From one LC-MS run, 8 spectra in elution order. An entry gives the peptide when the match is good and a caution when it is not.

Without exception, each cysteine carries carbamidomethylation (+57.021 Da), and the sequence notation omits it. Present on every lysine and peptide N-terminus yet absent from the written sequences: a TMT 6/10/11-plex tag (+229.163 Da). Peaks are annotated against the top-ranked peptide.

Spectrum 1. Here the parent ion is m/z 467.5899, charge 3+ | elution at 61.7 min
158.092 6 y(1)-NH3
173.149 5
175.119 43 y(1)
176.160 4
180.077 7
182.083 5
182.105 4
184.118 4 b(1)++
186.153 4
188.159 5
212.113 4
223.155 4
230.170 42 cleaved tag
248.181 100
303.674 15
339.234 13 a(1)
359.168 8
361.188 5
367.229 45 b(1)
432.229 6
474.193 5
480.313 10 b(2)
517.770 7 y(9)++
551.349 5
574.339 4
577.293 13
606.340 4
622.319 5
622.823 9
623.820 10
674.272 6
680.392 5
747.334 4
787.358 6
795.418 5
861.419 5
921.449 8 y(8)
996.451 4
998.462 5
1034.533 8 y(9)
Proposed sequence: HLGISNEM(+15.99)VR
Chance of being right: 0.80
Alternatives: none in contention
Observed mass: 1399.748 Da

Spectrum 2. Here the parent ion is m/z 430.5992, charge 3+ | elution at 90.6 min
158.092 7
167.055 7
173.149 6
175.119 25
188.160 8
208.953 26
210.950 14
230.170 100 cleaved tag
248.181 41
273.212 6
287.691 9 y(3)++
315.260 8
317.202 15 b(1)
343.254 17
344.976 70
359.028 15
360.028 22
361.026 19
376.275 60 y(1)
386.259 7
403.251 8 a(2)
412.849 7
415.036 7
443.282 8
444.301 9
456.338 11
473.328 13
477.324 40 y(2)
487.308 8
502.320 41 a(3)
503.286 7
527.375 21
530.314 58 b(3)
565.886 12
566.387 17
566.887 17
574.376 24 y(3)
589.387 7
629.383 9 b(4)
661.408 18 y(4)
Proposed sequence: SNVVSPTK
Chance of being right: 0.98
Alternatives: none in contention
Mods: only the fixed ones
Molecular formula: C51[13C]8H102N12[15N]2O17
Mass error: +0.1 ppm
Backbone bonds with an ion: 6 of 7
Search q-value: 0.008
Protein's organism: Homo sapiens
Observed mass: 1288.776 Da
Residues the ladder does not order: N2-V3

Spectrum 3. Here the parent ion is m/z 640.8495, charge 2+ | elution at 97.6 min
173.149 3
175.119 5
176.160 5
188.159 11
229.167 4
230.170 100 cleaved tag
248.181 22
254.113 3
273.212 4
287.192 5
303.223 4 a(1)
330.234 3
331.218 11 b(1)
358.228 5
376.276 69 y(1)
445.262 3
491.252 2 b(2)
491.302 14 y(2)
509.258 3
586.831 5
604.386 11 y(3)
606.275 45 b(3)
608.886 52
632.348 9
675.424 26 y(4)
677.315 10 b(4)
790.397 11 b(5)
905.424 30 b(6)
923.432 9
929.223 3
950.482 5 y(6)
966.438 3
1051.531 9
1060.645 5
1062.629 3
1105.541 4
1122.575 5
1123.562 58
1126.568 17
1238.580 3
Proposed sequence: TCDALDK
Chance of being right: 0.99
Alternatives: none in contention
Mods: only the fixed ones
Molecular formula: C48[13C]8H95N11[15N]2O18S
Mass error: -0.3 ppm
Backbone bonds with an ion: 6 of 6
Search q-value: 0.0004
Protein's organism: Homo sapiens
Observed mass: 1279.684 Da
Residues the ladder does not order: none

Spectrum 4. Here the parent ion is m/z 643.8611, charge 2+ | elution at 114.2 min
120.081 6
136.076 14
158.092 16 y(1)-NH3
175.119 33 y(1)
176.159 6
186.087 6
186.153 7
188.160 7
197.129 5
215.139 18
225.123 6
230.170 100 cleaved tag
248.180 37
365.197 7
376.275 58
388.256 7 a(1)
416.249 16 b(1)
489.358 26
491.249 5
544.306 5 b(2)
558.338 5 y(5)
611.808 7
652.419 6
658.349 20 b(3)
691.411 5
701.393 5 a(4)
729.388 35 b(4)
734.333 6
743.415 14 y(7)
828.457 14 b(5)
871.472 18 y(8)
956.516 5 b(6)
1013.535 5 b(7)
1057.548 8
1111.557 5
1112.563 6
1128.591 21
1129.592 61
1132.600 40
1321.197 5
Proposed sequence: WQNAVQGVR
Chance of being right: 0.99
Alternatives: none in contention
Mods: only the fixed ones
Molecular formula: C54[13C]4H92N17[15N]O15
Mass error: -1.4 ppm
Backbone bonds with an ion: 8 of 8
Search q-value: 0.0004
Protein's organism: Homo sapiens
Observed mass: 1285.708 Da
Residues the ladder does not order: none

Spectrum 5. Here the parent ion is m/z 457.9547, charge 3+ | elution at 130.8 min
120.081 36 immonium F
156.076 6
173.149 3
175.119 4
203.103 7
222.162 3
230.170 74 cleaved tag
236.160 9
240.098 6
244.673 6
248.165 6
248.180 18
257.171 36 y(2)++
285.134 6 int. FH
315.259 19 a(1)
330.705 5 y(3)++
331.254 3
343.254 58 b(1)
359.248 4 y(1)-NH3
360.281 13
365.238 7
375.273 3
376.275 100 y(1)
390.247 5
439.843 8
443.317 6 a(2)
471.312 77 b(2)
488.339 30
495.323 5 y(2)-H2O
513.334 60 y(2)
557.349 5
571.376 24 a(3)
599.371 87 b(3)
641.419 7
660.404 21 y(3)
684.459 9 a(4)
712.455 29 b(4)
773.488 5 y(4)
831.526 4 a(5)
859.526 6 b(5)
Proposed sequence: IQQLFHK
Chance of being right: 0.99
Alternatives: none in contention
Mods: only the fixed ones
Molecular formula: C59[13C]8H108N14[15N]2O14
Mass error: -1.3 ppm
Backbone bonds with an ion: 6 of 6
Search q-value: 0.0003
Protein's organism: Homo sapiens
Observed mass: 1370.842 Da
Residues the ladder does not order: none

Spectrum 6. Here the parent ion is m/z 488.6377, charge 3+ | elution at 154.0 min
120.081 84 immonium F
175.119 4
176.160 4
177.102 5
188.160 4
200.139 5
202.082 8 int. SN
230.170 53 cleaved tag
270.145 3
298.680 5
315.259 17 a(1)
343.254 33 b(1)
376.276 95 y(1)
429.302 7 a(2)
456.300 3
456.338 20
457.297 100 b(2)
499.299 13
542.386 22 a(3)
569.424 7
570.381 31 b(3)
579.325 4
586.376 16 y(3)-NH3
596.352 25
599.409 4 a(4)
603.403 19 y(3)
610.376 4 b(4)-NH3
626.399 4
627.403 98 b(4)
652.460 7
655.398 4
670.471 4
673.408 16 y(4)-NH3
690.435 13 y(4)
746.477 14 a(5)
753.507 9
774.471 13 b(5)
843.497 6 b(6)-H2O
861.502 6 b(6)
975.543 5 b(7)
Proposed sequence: INLGFSNLK
Chance of being right: 0.99
Alternatives: none in contention
Mods: only the fixed ones
Molecular formula: C62[13C]8H116N14[15N]2O17
Mass error: -0.1 ppm
Backbone bonds with an ion: 8 of 8
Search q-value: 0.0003
Protein's organism: Homo sapiens
Observed mass: 1462.891 Da
Residues the ladder does not order: none
Likely also present: ILITTVPPNLR (3+, m/z 489.31): 175.119 [y(1)]; 456.338 [b(2)]; 499.299 [y(4)]; 569.424 [b(3)]; 596.352 [y(5)]; 670.471 [b(4)]

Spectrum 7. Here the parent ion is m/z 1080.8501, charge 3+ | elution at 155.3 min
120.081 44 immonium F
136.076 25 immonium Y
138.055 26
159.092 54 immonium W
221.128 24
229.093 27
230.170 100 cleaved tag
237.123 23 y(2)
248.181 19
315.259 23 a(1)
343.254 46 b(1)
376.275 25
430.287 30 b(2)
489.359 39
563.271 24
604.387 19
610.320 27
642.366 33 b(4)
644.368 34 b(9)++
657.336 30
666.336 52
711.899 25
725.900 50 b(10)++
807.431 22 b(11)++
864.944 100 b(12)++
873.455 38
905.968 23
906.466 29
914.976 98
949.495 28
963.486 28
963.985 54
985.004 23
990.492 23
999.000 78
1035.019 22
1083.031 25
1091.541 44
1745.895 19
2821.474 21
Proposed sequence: ISPDRVYINYYDM(+15.99)NAANVGWNNSTFA
Chance of being right: 0.90
Alternatives: none in contention
Mods: oxidation on M13
Molecular formula: C142[13C]4H211N36[15N]O45S
Mass error: +3.1 ppm
Backbone bonds with an ion: 8 of 25
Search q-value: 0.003
Protein's organism: Homo sapiens
Observed mass: 3239.528 Da
Residues the ladder does not order: P3-D4, R5-N9, M13-T24, F25-A26

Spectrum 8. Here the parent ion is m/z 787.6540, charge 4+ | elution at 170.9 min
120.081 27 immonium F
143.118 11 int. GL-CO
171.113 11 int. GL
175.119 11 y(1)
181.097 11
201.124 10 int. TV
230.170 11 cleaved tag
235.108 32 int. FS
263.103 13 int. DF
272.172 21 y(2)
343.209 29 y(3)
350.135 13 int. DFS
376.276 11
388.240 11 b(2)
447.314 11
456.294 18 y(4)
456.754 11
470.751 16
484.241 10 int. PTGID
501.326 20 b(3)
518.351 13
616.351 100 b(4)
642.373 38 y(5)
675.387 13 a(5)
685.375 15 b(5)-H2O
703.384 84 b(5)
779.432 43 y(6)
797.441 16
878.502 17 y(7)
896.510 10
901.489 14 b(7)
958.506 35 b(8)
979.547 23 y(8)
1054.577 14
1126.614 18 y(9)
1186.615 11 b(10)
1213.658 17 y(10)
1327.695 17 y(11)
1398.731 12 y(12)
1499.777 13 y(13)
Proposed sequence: TGLDSPTGIDFSDITANSFTVHWIAPR
Chance of being right: 0.99
Alternatives: none in contention
Mods: only the fixed ones
Molecular formula: C139[13C]4H216N35[15N]O44
Mass error: -0.2 ppm
Backbone bonds with an ion: 20 of 26
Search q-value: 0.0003
Protein's organism: Homo sapiens
Observed mass: 3146.587 Da
Residues the ladder does not order: T1-G2, P6-T7, I9-D10, F11-I14

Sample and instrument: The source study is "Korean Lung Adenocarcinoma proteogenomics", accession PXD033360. Derived from Homo sapiens. Digestion: trypsin. Spectra were recorded on Q Exactive using HCD fragmentation.